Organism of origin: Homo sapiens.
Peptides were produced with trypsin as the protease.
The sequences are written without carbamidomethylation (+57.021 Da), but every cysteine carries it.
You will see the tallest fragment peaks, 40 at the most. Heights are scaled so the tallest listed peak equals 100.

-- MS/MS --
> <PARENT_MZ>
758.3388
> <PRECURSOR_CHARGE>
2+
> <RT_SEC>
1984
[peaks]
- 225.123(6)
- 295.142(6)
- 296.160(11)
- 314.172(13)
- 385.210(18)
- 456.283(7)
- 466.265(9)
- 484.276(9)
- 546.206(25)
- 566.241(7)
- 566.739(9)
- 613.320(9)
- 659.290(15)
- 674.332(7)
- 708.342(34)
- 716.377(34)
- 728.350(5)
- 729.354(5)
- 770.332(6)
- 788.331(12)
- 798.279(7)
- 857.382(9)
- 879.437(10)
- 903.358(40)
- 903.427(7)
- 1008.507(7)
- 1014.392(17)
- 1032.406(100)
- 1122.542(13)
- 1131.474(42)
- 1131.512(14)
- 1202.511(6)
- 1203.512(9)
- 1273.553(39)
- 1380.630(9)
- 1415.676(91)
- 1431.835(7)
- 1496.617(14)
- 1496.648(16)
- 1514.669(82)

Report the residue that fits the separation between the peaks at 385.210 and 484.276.
Measured gap 99.066 versus residue mass 99.068: a match to valine (V).

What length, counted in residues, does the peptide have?
12 amino acid residues.

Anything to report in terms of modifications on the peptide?
Yes. On the peptide: phosphorylation on Y10.

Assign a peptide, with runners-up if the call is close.
ELAAVEDELY(+79.97)QR
P(correct): 99%

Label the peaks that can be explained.
225.12,b(2)-H2O
296.16,b(3)-H2O
314.17,b(3)
385.21,b(4)
456.28,a(5)
466.27,b(5)-H2O
484.28,b(5)
546.21,y(3)
566.24,y(8)²⁺
566.74,y(8)²⁺ iso1
613.32,b(6)
659.29,y(4)
728.35,b(7)
770.33,y(5)-H2O
788.33,y(5)
857.38,b(8)
903.36,y(6)
1014.39,y(7)-H2O
1032.41,y(7)
1131.47,y(8)
1202.51,y(9)
1273.55,y(10)

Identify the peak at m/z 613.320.
At m/z 613.320 the ion is b(6), which denotes the first 6 residues (ELAAVE), charge 1+.

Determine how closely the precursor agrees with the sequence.
Referenced to the computed m/z of 758.3400, the error is -1.6 ppm.

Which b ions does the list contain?
b3, b4, b5, b6, b7 and b8.

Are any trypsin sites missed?
Count: 0.